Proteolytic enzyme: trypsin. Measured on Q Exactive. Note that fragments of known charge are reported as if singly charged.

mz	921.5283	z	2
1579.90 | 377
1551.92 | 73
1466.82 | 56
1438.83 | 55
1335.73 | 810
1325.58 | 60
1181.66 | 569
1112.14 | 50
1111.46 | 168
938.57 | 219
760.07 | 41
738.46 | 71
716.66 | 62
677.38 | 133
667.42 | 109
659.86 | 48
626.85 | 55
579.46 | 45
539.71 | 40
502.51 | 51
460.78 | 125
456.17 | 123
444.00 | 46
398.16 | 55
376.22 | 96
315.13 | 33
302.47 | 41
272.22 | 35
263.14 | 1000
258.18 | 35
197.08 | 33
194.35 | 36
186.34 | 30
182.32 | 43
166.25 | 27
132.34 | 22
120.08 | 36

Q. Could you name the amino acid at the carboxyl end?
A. Phenylalanine (F).

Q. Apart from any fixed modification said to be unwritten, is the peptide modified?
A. No, there is none to report.

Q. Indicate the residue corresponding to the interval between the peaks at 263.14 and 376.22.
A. They sit 113.08 apart, and that matches leucine or isoleucine (L/I) (residue mass 113.08).

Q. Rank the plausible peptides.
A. RGQVLLATVNEATIIPF 0.99

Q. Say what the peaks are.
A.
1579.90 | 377 b(15)
1551.92 | 73 a(15)
1466.82 | 56 b(14)
1438.83 | 55 a(14)
1335.73 | 810 b(13)-H2O
1325.58 | 60 ?
1181.66 | 569 b(11)
1112.14 | 50 ?
1111.46 | 168 ?
938.57 | 219 b(9)
760.07 | 41 ?
738.46 | 71 b(7)
716.66 | 62 ?
677.38 | 133 b(13)++
667.42 | 109 b(6)
659.86 | 48 ?
626.85 | 55 b(12)++
579.46 | 45 ?
539.71 | 40 ?
502.51 | 51 ?
460.78 | 125 b(9)-H2O++
456.17 | 123 ?
444.00 | 46 ?
398.16 | 55 ?
376.22 | 96 y(3)
315.13 | 33 int(NEA)
302.47 | 41 ?
272.22 | 35 ?
263.14 | 1000 y(2)
258.18 | 35 ?
197.08 | 33 ?
194.35 | 36 ?
186.34 | 30 ?
182.32 | 43 ?
166.25 | 27 ?
132.34 | 22 ?
120.08 | 36 Imm-F